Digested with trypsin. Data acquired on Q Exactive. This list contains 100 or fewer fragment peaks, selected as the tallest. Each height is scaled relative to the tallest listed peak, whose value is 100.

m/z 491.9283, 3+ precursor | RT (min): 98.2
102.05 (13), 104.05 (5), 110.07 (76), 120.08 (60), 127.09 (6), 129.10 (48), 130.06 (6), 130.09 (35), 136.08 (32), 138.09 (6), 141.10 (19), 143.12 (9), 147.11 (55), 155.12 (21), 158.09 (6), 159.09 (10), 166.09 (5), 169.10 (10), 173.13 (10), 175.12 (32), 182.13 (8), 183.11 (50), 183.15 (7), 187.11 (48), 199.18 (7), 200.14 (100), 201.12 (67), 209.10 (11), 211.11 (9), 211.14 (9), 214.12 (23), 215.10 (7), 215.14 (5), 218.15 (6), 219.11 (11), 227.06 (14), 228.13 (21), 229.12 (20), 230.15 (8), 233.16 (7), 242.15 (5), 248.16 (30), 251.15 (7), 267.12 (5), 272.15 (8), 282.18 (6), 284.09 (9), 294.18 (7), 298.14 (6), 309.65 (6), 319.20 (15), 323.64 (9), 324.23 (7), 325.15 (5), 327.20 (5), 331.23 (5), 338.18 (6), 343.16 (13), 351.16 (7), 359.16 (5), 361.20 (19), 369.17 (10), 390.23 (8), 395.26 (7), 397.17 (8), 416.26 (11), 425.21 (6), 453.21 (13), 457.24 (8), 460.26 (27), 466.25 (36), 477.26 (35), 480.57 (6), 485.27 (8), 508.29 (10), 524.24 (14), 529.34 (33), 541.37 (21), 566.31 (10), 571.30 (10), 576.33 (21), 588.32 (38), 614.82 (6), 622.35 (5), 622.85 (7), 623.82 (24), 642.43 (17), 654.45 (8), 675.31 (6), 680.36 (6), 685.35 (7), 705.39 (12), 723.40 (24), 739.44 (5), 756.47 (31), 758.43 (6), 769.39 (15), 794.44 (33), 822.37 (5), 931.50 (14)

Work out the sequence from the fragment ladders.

At charge 3+, a precursor m/z of 491.9283 gives a neutral mass of 1472.763 Da.

y ladder as read from the C-terminus, with water plus a proton (19.018) as the base:
y1 147.11: +128.09 = K
y2 248.16: +101.05 = T
y3 319.20: +71.04 = A
y4 390.23: +71.03 = A
y5 477.26: +87.03 = S
y6 576.33: +99.07 = V
y7 723.40: +147.07 = F
y8 794.44: +71.04 = A
y9 931.50: +137.06 = H
From the last y ion to the whole peptide (MH+): 542.27 = residues not identified by this step

From the N-terminus, the b series, with one proton (1.007) as its origin:
b2 228.13: +227.12 = a mass that would fit A + R, or L/I + N, or Q + V
b3 343.16: +115.03 = D

Joining the ladders at b 343.16 and y 931.50: 200.12 = a mass that would fit L/I + S, or T + V

Putting the steps together: [227.12]D[200.12]HAFVSAATK. This is not a full sequence.

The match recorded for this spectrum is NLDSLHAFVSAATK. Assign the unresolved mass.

227.12 = NL (calculated 227.127)
200.12 = SL (calculated 200.116)
Calculated mass 1472.762 Da; observed 1472.763 Da.

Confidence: firm
Annotation: 110.07 (immonium H); 120.08 (immonium F); 129.10 (y1-H2O); 130.09 (y1-NH3); 147.11 (y1); 173.13 (internal SL-CO); 183.11 (internal SL-H2O); 187.11 (y4-NH3 2+); 200.14 (a2); 201.12 (internal SL); 209.10 (internal HA); 211.11 (b2-NH3); 219.11 (internal AF); 228.13 (b2); 230.15 (y2-H2O); 248.16 (y2); 251.15 (internal LH); 319.20 (y3); 325.15 (b3-H2O); 338.18 (internal SLH); 343.16 (b3); 390.23 (y4); 453.21 (internal DSLH); 466.25 (y9 2+); 477.26 (y5); 566.31 (y11 2+); 576.33 (y6); 614.82 (y12-H2O 2+); 623.82 (y12 2+); 680.36 (y13 2+); 705.39 (y7-H2O); 723.40 (y7); 794.44 (y8); 931.50 (y9)
Probable co-eluting peptide: DLNIIQIR (2+, m/z 492.80): 175.12 (y1); 229.12 (b2); 416.26 (y3); 529.34 (y4); 642.43 (y5); 756.47 (y6)